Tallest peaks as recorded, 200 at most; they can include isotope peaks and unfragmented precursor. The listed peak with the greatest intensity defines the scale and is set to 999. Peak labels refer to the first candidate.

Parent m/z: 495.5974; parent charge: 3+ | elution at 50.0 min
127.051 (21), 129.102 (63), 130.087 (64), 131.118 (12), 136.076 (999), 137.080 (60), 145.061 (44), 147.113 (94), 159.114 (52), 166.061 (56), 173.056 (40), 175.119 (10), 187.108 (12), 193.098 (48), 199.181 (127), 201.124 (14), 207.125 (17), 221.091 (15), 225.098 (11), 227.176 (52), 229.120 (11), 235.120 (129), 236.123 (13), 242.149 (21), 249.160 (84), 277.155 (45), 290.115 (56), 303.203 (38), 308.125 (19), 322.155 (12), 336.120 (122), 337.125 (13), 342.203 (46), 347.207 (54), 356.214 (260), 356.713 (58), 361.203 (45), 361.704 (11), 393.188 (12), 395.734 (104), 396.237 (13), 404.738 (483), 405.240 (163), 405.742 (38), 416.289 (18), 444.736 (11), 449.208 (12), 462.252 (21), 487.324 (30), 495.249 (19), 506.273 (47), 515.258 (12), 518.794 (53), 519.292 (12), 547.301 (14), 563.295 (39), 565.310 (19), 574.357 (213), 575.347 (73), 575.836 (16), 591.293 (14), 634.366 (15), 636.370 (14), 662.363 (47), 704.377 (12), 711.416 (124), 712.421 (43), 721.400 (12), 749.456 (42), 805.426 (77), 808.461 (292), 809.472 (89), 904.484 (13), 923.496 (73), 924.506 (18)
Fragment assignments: 147.113 is y1, 303.203 is y3, 416.289 is y4, 487.324 is y5, 574.357 is y6, 711.416 is y7, 356.214 is y7^2, 808.461 is y8, 404.738 is y8^2, 923.496 is y9, 462.252 is y9^2, 518.794 is y10^2, 173.056 is b2, 336.120 is b3, 449.208 is b4, 129.102 is y1-H2O, 130.087 is y1-NH3, 347.207 is y7-H2O^2, 395.734 is y8-H2O^2, 145.061 is a2, 308.125 is a3, 193.098 is GY-CO internal, 199.181 is LL-CO internal, 201.124 is LD-CO internal, 207.125 is PH-CO internal, 221.091 is GY internal, 225.098 is HS internal, 227.176 is LL internal, 229.120 is LD internal, 235.120 is PH internal, 242.149 is AIG internal, 249.160 is YL-CO internal, 277.155 is YL internal, 342.203 is LLD internal, 393.188 is PHSA internal, 506.273 is PHSAI internal, 563.295 is PHSAIG internal, 136.076 is immonium Y, 137.080 is immonium Y+i, 236.123 is PH internal+i, 337.125 is b3+i, 356.713 is y7^2+i, 396.237 is y8-H2O^2+i, 405.240 is y8^2+i, 405.742 is y8^2+2i, 519.292 is y10^2+i, 712.421 is y7+i, 924.506 is y9+i
First choice: DGYLLDPHSAIGVK, 99%
Mods: none | Calculated monoisotopic mass: 1483.7671 Da | Precursor mass error: +2.2 ppm | Backbone bonds with an ion: 11 of 13 | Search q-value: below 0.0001 | Protein match: Threonine synthase (thrC, Q57EN7) | Observed mass: 1483.770 Da | Stretches of unproven order: D1-G2, G12-V13

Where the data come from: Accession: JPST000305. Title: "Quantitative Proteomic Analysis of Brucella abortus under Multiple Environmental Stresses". In terms of species, the sample is from Brucella abortus. Recorded for this sample: strain: 104-M; material: cells. Peptides were generated by digestion with trypsin. Data acquired on Q Exactive.